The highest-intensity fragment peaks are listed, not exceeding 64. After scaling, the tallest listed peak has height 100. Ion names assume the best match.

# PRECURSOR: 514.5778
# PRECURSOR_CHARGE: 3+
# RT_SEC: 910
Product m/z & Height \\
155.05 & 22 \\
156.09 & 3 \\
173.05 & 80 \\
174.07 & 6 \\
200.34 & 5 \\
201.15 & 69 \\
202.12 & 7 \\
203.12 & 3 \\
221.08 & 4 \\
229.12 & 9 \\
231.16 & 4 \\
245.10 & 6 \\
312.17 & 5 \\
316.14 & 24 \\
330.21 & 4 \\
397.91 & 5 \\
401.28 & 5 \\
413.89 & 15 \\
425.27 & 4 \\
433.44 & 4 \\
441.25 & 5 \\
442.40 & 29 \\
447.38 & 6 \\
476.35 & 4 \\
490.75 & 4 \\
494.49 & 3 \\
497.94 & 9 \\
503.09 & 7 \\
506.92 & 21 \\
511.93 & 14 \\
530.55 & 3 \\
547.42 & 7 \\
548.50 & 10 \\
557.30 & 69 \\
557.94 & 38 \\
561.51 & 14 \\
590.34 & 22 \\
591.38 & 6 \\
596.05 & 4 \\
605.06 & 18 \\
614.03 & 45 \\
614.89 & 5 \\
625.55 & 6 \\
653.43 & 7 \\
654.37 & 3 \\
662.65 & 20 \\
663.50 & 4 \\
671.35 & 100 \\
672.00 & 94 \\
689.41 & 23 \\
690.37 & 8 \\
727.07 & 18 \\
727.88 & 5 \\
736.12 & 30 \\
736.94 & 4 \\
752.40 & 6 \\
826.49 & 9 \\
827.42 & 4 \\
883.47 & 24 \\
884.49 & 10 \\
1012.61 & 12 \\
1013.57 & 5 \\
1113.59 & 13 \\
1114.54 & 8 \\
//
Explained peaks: 221.08: y2 | 476.35: y4 | 590.34: y5 | 689.41: y6 | 826.49: y7 | 413.89: y7^2+ | 883.47: y8 | 442.40: y8^2+ | 1012.61: y9 | 506.92: y9^2+ | 1113.59: y10 | 557.30: y10^2+ | 614.03: y11^2+ | 671.35: y12^2+ | 736.12: y13^2+ | 201.15: b2 | 316.14: b3 | 497.94: y9-18^2+ | 548.50: y10-18^2+ | 605.06: y11-18^2+ | 727.07: y13-18^2+ | 173.05: a2 | 401.28: a4 | 591.38: y5 iso1 | 690.37: y6 iso1 | 827.42: y7 iso1 | 884.49: y8 iso1 | 1013.57: y9 iso1 | 1114.54: y10 iso1
Candidate: AEDITEGHVNRVSD - very strong, 99%
Formula: C62H100N20O26
Theoretical neutral mass: 1540.7118 Da
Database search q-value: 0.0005
Species: Ruminiclostridium cellulolyticum
Observed mass: 1540.712 Da
Cleavage: one end was not made by the enzyme

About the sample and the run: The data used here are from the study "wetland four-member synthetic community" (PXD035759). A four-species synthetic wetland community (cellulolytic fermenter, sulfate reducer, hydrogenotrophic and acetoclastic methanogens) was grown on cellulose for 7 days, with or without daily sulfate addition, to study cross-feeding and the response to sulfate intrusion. Sample details: organism: Ruminiclostridium cellulolyticum + Desulfovibrio vulgaris + Methanospirillum hungatei + Methanosaeta concilii; strain: H10 + Hildenborough + JF-1 + GP6; material: cells (quad-culture cell pellet); medium: modified VM medium with 10 g/L cellulose. Protease: trypsin. Fragment spectra were generated by HCD and measured on LTQ Orbitrap Elite. Fragment m/z values are accurate only to about 0.5.